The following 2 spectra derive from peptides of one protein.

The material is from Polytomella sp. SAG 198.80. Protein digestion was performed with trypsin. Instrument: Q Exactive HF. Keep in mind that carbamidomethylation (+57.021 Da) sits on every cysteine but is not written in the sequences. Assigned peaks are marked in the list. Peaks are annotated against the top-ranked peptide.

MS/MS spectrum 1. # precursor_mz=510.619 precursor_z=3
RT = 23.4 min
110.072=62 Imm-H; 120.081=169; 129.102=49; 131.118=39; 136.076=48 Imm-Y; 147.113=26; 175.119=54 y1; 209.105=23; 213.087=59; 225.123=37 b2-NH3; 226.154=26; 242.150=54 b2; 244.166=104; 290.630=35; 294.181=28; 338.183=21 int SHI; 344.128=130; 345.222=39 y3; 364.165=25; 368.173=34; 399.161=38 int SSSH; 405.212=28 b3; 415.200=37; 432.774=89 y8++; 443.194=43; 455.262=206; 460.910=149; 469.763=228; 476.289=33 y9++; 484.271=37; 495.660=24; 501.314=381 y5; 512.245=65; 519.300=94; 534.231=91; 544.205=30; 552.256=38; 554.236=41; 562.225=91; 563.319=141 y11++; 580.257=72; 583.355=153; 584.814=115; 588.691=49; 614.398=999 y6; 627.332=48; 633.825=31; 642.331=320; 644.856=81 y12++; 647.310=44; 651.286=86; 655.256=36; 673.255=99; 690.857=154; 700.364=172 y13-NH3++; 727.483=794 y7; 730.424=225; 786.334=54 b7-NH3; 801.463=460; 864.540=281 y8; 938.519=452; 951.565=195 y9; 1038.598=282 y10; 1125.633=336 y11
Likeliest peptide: LQYSSSHIIGVGIR (0.99)
Looks chimeric with: FPDMVHAFKPNPK (3+, m/z 509.93): y1 147.113, y2 244.166, y4 455.262, y5 583.355, y6 730.424, y7 801.463, y8 938.519

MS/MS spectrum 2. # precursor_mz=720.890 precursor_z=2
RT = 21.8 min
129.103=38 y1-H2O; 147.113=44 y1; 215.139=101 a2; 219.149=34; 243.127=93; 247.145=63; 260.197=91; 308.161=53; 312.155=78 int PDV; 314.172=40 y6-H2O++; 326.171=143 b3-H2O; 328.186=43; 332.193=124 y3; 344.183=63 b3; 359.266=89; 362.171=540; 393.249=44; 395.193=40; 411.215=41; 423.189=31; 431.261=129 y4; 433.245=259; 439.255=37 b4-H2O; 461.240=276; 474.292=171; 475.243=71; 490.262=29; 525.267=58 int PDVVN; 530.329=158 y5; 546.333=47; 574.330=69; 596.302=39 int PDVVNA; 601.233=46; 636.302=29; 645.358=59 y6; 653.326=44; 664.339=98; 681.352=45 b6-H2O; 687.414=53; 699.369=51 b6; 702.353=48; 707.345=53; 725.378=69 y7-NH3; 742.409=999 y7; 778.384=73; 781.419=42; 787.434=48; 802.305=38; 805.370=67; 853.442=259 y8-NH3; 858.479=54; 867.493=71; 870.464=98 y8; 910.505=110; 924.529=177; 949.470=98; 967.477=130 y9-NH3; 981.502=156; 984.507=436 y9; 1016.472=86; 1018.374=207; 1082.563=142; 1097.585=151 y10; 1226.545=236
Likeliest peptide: ELTLNQPDVVNAK (0.99)

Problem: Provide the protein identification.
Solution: Amine oxidase domain-containing protein (PPAR00522_LOCUS11308, A0A7S0UXR5, Polytomella parva).

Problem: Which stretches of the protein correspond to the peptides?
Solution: LQYSSSHIIGVGIR (282-295), ELTLNQPDVVNAK (480-492).

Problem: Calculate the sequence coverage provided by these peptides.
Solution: That is 27 of 508 residues, so 5%.